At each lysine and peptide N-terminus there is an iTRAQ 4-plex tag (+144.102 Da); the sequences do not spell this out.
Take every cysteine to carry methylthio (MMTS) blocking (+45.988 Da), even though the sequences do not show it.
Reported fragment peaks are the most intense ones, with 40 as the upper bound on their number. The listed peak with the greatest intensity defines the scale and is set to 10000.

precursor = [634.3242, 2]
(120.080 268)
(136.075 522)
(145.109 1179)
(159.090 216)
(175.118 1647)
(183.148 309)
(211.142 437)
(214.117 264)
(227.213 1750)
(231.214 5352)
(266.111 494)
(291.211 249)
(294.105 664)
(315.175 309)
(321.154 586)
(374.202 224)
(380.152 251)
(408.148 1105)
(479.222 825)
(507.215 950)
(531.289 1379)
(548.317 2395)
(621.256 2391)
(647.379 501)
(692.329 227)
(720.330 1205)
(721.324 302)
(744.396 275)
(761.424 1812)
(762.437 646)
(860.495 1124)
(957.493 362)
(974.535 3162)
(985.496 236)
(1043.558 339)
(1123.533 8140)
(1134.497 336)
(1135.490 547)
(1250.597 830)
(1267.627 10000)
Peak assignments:
136.075	Y immonium
145.109	tag ion
175.118	y1
266.111	a1
294.105	b1
321.154	y2-NH3
380.152	a2
408.148	b2
479.222	a3
507.215	b3
531.289	y4-NH3
548.317	y4
621.256	b4
647.379	y5
692.329	a5
720.330	b5
744.396	y6-NH3
761.424	y6
860.495	y7
974.535	y8
1267.627	precursor
Putative peptide: CNVNVPLYR (99%)
Elemental formula: C52[13C]3H90N15[15N]O14S2
Precursor mass error: +0.3 ppm
Share of listed intensity explained: 61%
Measured neutral mass: 1266.634 Da
Cleavage: one end was not made by the enzyme
Order not shown by the fragments: P6-Y8

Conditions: Organisms in this study: Triticum aestivum and Triticum turgidum subsp. durum. Conditions of this sample: material: wholemeal flour (grain); extract: total extractable protein (50% 1-propanol, Tris-HCl, DTT), tryptic peptides; itraq mix: control cultivar (114, 116) and ATI-silenced line (115, 117). Protein cleavage by trypsin. What were the spectra measured on? Q Exactive HF.